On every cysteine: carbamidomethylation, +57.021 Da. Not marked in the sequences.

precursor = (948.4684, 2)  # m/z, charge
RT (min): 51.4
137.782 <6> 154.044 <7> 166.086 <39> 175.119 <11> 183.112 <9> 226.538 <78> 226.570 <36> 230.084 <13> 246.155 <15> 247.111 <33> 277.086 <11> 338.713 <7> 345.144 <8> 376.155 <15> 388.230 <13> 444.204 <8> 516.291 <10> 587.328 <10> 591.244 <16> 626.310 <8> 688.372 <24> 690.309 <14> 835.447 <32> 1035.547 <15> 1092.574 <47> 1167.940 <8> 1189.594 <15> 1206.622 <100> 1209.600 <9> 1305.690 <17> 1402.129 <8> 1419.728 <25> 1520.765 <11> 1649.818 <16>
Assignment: VM[+15.9949]ETNVNGSLFTAQAAAR
Estimated probability: 99%
Elemental formula: C79H130N24O28S
Theoretical neutral mass: 1894.9207 Da
Mass error: +0.8 ppm
Explained intensity: 67%
Backbone bonds with an ion: 14 of 17
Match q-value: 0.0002
Protein match: NAD-binding protein (FOMPIDRAFT_134270, S8G6S7)
Residues: 204-221
Peak assignments:
137.782 <6> [none] 154.044 <7> [none] 166.086 <39> [none] 175.119 <11> [y1] 183.112 <9> [b2-CH4SO] 226.538 <78> [none] 226.570 <36> [none] 230.084 <13> [none] 246.155 <15> [y2] 247.111 <33> [b2] 277.086 <11> [int M[+15.9949]E] 338.713 <7> [none] 345.144 <8> [none] 376.155 <15> [b3] 388.230 <13> [y4] 444.204 <8> [none] 516.291 <10> [y5] 587.328 <10> [y6] 591.244 <16> [b5] 626.310 <8> [b6-CH4SO] 688.372 <24> [y7] 690.309 <14> [b6] 835.447 <32> [y8] 1035.547 <15> [y10] 1092.574 <47> [y11] 1167.940 <8> [none] 1189.594 <15> [y12-NH3] 1206.622 <100> [y12] 1209.600 <9> [none] 1305.690 <17> [y13] 1402.129 <8> [none] 1419.728 <25> [y14] 1520.765 <11> [y15] 1649.818 <16> [y16]

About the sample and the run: Organism of origin: Fomitopsis pinicola. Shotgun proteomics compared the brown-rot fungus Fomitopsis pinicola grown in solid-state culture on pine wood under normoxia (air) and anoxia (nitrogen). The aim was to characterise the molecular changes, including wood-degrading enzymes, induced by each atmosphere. The enzyme used for digestion was trypsin. The mass spectrometer used for acquisition was Orbitrap Exploris 480.